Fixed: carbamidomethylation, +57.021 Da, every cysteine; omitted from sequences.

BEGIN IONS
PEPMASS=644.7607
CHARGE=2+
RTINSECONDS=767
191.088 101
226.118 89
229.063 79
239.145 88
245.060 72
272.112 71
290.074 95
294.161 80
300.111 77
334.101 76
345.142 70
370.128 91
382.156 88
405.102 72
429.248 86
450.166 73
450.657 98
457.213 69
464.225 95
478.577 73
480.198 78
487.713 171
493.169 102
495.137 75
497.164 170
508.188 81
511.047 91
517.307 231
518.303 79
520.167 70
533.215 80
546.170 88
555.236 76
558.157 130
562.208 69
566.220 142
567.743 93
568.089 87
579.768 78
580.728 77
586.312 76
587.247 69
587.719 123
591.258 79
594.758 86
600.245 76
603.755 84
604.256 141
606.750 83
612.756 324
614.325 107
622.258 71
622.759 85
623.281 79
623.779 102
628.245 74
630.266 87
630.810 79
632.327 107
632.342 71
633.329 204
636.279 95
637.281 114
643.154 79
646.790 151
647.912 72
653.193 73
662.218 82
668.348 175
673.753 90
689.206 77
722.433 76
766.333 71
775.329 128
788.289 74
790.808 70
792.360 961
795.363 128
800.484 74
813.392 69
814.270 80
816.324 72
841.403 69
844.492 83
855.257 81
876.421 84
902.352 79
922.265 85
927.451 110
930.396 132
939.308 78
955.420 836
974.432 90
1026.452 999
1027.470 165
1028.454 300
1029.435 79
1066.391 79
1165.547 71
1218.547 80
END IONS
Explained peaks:
517.307	y4
632.327	y5
792.360	y6
955.420	y7
1026.452	y8
587.247	y9++
334.101	b3
497.164	b4
614.325	y5-H2O
775.329	y6-NH3
245.060	b2-H2O
855.257	b7-H2O
Candidates, best first:
1) DM[Oxidation]AYCDTQLR (near certain, 99%)
Intensity explained: 31% | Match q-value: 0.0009 | Measured neutral mass: 1287.507 Da | Residues whose order the peaks leave open: T7-R10

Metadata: The protein sample was treated with trypsin for digestion. The mass spectrometer used for acquisition was timsTOF Pro.